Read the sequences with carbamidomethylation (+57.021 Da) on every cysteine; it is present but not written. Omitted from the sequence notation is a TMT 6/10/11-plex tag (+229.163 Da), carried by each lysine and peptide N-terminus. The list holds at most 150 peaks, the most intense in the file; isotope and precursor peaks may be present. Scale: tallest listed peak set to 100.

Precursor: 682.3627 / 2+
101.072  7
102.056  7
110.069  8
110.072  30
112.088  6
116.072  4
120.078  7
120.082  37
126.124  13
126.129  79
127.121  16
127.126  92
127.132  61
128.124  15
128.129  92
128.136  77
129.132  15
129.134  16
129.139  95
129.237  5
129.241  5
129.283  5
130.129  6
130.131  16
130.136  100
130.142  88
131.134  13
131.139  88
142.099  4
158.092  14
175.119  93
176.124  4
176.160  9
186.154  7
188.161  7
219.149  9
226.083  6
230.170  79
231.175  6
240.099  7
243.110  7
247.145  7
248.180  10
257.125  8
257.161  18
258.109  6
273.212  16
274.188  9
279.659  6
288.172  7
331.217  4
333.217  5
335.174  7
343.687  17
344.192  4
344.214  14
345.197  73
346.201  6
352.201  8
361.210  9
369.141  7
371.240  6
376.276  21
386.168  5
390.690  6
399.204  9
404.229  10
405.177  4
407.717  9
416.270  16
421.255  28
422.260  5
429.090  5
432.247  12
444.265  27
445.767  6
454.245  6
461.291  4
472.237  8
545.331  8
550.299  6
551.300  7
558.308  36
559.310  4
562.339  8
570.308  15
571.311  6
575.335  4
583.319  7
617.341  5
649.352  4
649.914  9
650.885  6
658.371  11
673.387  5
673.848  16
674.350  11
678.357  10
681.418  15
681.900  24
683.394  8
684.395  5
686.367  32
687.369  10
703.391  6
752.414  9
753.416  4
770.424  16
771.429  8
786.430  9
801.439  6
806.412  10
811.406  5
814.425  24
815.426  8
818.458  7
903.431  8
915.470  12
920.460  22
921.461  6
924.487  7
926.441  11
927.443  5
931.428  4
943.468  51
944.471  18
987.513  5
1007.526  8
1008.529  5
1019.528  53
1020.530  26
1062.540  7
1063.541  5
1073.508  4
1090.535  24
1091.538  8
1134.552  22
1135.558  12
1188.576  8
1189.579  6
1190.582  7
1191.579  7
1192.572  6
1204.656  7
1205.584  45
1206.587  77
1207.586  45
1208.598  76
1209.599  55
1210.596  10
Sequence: DVNQQEFVR
ID confidence: firm
PTMs: only the fixed ones | Elemental formula: C56[13C]4H95N16[15N]O19 | Calculated mass: 1362.7095 Da | Matched intensity: 67% | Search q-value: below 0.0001 | Neutral mass: 1362.711 Da | Order taken from the database: none
Explained peaks: imm Q 101.07; imm E 102.06; imm R-NH3 112.09; imm F 120.08; tag reporter 126.12; tag reporter 126.13; tag reporter 127.12; tag reporter 127.13; tag reporter 127.13; tag reporter 128.12; tag reporter 128.13; tag reporter 128.14; tag reporter 129.13; tag reporter 129.13; tag reporter 129.14; tag reporter 130.13; tag reporter 130.13; tag reporter 130.14; tag reporter 130.14; tag reporter 131.13; tag reporter 131.14; y1-NH3 158.09; y1 175.12; y1 13C 176.12; internal FV-CO 219.15; intact tag 230.17; intact tag 13C 231.18; internal QE-H2O 240.10; internal NQ 243.11; internal FV 247.15; internal QQ 257.13; y2-NH3 257.16; internal QE 258.11; y2 274.19; b1 345.20; b1 13C 346.20; internal QQE 386.17; y3-NH3 404.23; internal QEF 405.18; a2 416.27; y3 421.26; y3 13C 422.26; b2 444.27; y4 550.30; b3 558.31; b3 13C 559.31; a4 658.37; prec-NH3^2 673.85; prec-NH3^2 13C 674.35; y5 678.36; b4 686.37; b4 13C 687.37; a5 786.43; y6 806.41; b5 814.43; b5 13C 815.43; y7-NH3 903.43; a6 915.47; y7 920.46; y7 13C 921.46; b6-NH3 926.44; b6-NH3 13C 927.44; b6 943.47; b6 13C 944.47; y8 1019.53; y8 13C 1020.53; a7 1062.54; a7 13C 1063.54; b7-NH3 1073.51; b7 1090.54; b7 13C 1091.54

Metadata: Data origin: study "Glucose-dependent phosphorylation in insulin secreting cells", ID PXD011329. The material is from Rattus norvegicus. Cleaved with trypsin. Data were collected on LTQ Orbitrap Elite.